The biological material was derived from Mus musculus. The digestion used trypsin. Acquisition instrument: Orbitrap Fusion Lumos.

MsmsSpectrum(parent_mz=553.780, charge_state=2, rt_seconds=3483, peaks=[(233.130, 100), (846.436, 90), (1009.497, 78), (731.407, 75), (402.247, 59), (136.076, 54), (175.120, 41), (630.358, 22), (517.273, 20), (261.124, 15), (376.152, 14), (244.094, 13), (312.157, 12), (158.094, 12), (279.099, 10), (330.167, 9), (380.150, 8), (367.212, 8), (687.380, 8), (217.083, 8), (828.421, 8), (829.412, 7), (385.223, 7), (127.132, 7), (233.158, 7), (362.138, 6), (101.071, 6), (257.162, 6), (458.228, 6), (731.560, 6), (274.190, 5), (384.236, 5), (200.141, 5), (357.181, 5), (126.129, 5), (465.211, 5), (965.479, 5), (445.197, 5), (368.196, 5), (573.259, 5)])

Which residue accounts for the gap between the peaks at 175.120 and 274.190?
Gap 99.070: valine (V), residue mass 99.068.

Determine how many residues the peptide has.
Residues: 9.

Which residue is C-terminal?
Arginine (R)

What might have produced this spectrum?
PYDTLDQVR
How sure: 99%

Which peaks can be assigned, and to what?
101.071,immonium Q
136.076,immonium Y
158.094,y1-17
175.120,y1
217.083,internal DT
233.130,a2
244.094,internal DQ
257.162,y2-17
261.124,b2
274.190,y2
279.099,internal YD
312.157,internal DTL-18
330.167,internal DTL
357.181,internal LDQ
376.152,b3
384.236,y3-18
385.223,y3-17
402.247,y3
445.197,internal DTLD
458.228,internal TLDQ
517.273,y4
630.358,y5
731.407,y6
828.421,y7-18
829.412,y7-17
846.436,y7
1009.497,y8

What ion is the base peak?
Peak m/z 233.130 -> a2: the first 2 residues (PY), charge 1+, minus CO.

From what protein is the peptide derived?
NADH-ubiquinone oxidoreductase 75 kDa subunit, mitochondrial (Ndufs1, Q91VD9), residues 635 to 643.

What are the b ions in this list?
b2 and b3.

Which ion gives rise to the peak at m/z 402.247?
m/z 402.247 = y3; the last 3 residues (QVR), charge 1+.